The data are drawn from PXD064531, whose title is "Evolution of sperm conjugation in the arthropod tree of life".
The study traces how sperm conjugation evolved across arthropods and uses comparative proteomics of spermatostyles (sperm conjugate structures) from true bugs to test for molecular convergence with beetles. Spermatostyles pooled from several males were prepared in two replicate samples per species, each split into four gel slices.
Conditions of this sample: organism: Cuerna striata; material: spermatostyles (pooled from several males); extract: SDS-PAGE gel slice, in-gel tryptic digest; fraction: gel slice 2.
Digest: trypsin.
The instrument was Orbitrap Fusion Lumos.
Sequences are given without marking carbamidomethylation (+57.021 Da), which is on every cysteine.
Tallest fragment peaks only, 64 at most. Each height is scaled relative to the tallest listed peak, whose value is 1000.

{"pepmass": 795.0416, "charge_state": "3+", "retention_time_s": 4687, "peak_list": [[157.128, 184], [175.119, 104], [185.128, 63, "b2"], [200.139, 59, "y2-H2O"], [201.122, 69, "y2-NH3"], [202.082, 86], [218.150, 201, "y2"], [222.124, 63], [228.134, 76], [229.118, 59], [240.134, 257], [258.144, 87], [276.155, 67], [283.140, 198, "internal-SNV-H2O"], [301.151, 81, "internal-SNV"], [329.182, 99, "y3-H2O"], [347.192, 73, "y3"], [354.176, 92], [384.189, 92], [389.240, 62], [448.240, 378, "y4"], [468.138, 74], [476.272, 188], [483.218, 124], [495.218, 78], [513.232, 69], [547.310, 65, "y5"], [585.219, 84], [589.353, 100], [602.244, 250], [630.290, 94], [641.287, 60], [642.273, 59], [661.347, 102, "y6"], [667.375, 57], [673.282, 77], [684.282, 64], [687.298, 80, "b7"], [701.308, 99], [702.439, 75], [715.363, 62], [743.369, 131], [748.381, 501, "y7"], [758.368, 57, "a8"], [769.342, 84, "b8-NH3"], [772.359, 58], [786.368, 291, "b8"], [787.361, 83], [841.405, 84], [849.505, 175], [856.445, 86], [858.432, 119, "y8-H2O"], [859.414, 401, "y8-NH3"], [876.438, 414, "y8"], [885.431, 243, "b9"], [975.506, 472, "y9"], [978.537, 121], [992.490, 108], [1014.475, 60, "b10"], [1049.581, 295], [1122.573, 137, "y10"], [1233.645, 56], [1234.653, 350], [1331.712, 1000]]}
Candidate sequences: {"AIN[+0.9840]GESNVVECSFVQSNVTEAK": "90%", "AINGESN[+0.9840]VVECSFVQSNVTEAK": "10%"}
Modified residues: deamidation on N3
Theoretical neutral mass: 2382.1009 Da
Mass error: +0.9 ppm
Backbone bonds with an ion: 14 of 21
Protein: Malate dehydrogenase (g.17591, A0A1B6F1E5)